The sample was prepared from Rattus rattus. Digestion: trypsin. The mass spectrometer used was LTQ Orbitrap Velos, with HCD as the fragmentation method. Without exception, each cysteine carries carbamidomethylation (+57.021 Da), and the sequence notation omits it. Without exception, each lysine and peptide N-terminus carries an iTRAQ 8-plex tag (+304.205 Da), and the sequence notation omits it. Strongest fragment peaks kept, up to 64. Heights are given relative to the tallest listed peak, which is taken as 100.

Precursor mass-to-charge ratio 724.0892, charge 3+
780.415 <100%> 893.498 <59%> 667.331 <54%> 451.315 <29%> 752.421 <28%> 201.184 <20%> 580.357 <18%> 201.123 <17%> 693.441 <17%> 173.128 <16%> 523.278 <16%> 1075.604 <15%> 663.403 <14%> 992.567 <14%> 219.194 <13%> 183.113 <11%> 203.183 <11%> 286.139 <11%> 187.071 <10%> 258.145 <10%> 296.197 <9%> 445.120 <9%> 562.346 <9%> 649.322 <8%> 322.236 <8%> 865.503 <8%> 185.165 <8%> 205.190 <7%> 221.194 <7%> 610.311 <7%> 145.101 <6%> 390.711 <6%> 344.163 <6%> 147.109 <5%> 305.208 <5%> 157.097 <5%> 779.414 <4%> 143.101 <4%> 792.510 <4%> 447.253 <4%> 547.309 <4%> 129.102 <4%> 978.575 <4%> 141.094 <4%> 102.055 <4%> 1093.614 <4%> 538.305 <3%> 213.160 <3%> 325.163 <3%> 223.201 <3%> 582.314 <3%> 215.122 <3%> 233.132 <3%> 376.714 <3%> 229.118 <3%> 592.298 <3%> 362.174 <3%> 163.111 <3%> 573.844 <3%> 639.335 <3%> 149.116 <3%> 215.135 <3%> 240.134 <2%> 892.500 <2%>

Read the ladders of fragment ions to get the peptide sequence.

Precursor m/z 724.0892 at 3+ works out to 2169.246 Da neutral mass.

y ladder, starting at 19.018 for water plus a proton, read from the C-terminus:
y1 451.315: +432.297 = K(+304.21)
y2 580.357: +129.042 = E
y3 693.441: +113.084 = L/I
y4 792.510: +99.069 = V
y ion 978.575: +186.065 = tentatively W, or A + D, or E + G, order unknown
MH+ exceeds the last y ion by 1191.68, corresponding to a gap of unknown composition

b fragments, read from the N-terminus, starting with one proton (1.007):
b ion 523.278: +522.271 = tentatively A + M(+15.99), or M + S, after taking off the terminal +304.21, order unknown
b ion 610.311: +87.033 = S
b ion 667.331: +57.020 = G
b ion 780.415: +113.084 = L/I
b ion 893.498: +113.083 = L/I
b ion 992.567: +99.069 = V
b ion 1093.614: +101.047 = T

Across the two ladders, b 1093.614 to the complement of y 978.575: 99.07 = V

These steps get as far as [522.271]SGLLVTV[186.065]VLEK, leaving the gaps open. Mass does not tell L from I, so L stands for either.

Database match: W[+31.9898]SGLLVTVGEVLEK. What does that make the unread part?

522.271 = [+304.2054]-W[+31.9898] (calculated 522.275)
186.065 = GE (calculated 186.064)
Calculated mass 2169.251 Da; observed 2169.246 Da.

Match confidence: 90%
Ion assignments:
immonium E	102.055
internal-VG-CO	129.102
internal-VG	157.097
internal-VT-CO	173.128
internal-VT-H2O	183.113
internal-LV-CO	185.165
internal-GE	187.071
internal-VT	201.123
internal-LV	213.160
internal-EV	229.118
internal-SGL-H2O	240.134
internal-SGL	258.145
internal-VGE	286.139
tag ion	305.208
y1+	451.315
b1+	523.278
y2-H2O+	562.346
y2+	580.357
a2+	582.314
b2-H2O+	592.298
b2+	610.311
a3+	639.335
b3-H2O+	649.322
b3+	667.331
y3+	693.441
a4+	752.421
b4+	780.415
y4+	792.510
a5+	865.503
b5+	893.498
y6+	978.575
b6+	992.567
b7-H2O+	1075.604
b7+	1093.614